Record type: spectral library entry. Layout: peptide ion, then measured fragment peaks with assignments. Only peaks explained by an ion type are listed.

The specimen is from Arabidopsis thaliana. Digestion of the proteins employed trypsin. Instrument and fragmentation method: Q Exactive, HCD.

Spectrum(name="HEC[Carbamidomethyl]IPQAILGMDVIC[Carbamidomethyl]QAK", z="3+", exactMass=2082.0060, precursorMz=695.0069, peakList=[(101.07, 70, "imm. Q"), (129.10, 85, "y(1)-H2O"), (133.04, 85, "imm. C(cam)"), (147.11, 81, "y(1)"), (346.21, 67, "y(3)"), (373.19, 999, "internal VIC[Carbamidomethyl]"), (383.17, 100, "b(6)++"), (418.69, 185, "b(7)++"), (506.24, 240, "y(4)"), (512.23, 60, "a(4)"), (540.22, 389, "b(4)"), (619.33, 131, "y(5)"), (718.39, 72, "y(6)"), (765.34, 155, "b(6)"), (833.42, 111, "y(7)"), (836.37, 288, "b(7)"), (949.46, 105, "b(8)"), (1021.48, 150, "y(9)"), (1134.56, 68, "y(10)")])
Assignment confidence: highly likely